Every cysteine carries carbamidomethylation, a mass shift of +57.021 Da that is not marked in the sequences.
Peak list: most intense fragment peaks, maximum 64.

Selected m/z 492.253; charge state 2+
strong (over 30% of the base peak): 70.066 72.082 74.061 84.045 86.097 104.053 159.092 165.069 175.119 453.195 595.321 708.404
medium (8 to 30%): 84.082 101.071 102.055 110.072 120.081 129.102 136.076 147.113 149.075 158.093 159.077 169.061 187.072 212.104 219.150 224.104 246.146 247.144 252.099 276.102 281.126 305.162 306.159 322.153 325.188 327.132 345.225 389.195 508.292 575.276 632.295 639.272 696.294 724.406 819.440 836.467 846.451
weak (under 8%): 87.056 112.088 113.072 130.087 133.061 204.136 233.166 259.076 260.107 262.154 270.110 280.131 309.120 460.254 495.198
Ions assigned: y1 +R 175.119 | y3 +AV 345.225 | y4 +Y 508.292 | y5 +S 595.321 | y6 +L 708.404 | y7 +Q 836.467 | b2 +M[+15.9949]Q 276.102 | y1-NH3 158.093 | y7-NH3 819.440 | b2-CH4SO 212.104 | b2-NH3 259.076 | b3-CH4SO 325.188 | parent-CH4SO++ 460.254 | imm. V 72.082 | imm. Q-NH3 84.045 | imm. L/I 86.097 | imm. Q 101.071 | imm. M 104.053 | imm. R-NH3 112.088 | imm. Y 136.076
Top hit: M[+15.9949]QLSYAVR (99%)
Formula: C42H70N12O13S
Theoretical neutral mass: 982.4906 Da
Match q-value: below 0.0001
Species: Paracoccus denitrificans
Measured neutral mass: 982.491 Da

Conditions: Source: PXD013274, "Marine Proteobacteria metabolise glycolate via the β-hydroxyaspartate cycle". The sample was sourced from Paracoccus denitrificans PD1222. Sample details: strain: PD1222; material: cells; time: mid-exponential phase; extract: SDS lysate, tryptic peptides (SP3). The protease here was trypsin. Which instrument? Q Exactive.